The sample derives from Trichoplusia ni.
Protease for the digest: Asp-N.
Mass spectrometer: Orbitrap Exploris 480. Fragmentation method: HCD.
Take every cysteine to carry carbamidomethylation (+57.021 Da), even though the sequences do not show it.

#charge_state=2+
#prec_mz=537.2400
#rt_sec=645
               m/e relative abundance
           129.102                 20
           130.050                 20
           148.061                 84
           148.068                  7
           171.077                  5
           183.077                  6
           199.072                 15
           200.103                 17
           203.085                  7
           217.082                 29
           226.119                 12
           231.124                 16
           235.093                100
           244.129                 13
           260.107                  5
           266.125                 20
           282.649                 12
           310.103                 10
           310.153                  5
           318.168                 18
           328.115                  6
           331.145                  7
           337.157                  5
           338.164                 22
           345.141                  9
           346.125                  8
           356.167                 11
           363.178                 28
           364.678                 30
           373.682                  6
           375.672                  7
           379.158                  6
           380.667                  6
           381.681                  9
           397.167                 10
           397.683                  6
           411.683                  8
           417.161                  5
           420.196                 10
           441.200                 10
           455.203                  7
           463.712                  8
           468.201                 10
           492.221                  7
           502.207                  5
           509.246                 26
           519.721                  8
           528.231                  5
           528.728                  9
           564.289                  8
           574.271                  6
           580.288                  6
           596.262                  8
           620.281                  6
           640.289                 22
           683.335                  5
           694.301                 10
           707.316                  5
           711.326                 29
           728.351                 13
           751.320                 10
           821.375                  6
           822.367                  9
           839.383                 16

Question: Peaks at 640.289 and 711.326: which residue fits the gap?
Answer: For a gap of 71.037, the match is alanine (A), with residue mass 71.037.

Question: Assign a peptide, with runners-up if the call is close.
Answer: DKHQMAQSE (prob. 0.99)

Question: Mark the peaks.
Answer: 148.061 = y1, 235.093 = y2, 244.129 = b2, 509.246 = b4, 640.289 = b5, 711.326 = b6, 356.167 = b6^2+, 839.383 = b7, 420.196 = b7^2+, 463.712 = b8^2+, 130.050 = y1-H2O, 217.082 = y2-H2O, 345.141 = y3-H2O, 346.125 = y3-NH3, 417.161 = y4-NH3, 226.119 = b2-H2O, 363.178 = b3-H2O, 492.221 = b4-NH3, 694.301 = b6-NH3, 821.375 = b7-H2O, 411.683 = b7-NH3^2+, 455.203 = b8-NH3^2+, 683.335 = a6, 528.231 = precursor-H2O^2+, 528.728 = precursor-NH3^2+, 200.103 = int(AQ), 203.085 = int(MA), 260.107 = int(QM), 266.125 = int(HQ), 331.145 = int(QMA), 397.167 = int(HQM), 468.201 = int(HQMA)

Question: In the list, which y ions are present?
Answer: y1 and y2.

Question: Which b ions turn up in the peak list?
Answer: b2, b4, b5, b6, b7 and b8.

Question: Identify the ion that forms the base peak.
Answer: The ion y2 gives the peak at m/z 235.093; it corresponds to the last 2 residues (SE), charge 1+.

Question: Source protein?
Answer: Metastasis-associated protein MTA3 (LOC113504993, A0A7E5WRR6), residues 60 to 68.